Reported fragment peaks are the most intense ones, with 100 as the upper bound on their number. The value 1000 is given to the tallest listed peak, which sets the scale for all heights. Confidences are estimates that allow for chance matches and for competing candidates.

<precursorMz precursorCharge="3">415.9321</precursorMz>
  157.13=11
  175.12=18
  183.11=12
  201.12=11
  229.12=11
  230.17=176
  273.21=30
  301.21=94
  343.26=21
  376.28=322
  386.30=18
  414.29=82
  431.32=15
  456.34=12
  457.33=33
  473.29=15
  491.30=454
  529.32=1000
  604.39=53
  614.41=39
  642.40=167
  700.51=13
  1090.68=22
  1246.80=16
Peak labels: y1+ +K(tmt) 376.28 | y2+ +D 491.30 | y3+ +I 604.39 | y6++ +LDL 473.29 | b1+ +(tmt)-A 301.21 | b2+ +L 414.29 | b3+ +D 529.32 | b4+ +L 642.40 | a1+ 273.21 | a2+ 386.30 | a4+ 614.41 | int LD-CO 201.12 | int LD 229.12 | whole tag 230.17
Ranking:
1) (tmt)-ALDLIDK(tmt), probability 75%
2) (tmt)-ALDLLDK(tmt), probability 25%
These differ only by I and L, which have the same mass.
Neutral mass: 1244.774 Da

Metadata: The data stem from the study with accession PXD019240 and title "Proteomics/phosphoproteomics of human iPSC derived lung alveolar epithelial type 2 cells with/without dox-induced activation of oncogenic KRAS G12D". Sampled organism(s): Homo sapiens. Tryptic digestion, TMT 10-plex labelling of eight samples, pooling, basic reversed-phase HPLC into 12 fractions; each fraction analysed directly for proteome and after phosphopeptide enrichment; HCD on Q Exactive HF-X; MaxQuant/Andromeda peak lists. Recorded for this sample: strain: iPSC line with NKX2-1 GFP and SFTPC tdTomato reporters; material: iPSC-derived alveolar epithelial type 2 cells; genotype: doxycycline-inducible KRAS G12D in AAVS1; extract: whole proteome; tmt mix: doxycycline vs vehicle. Enzymatic digestion was performed using trypsin. Instrument | Q Exactive HF-X. Charge deconvolution was applied to those fragments whose charge was readable.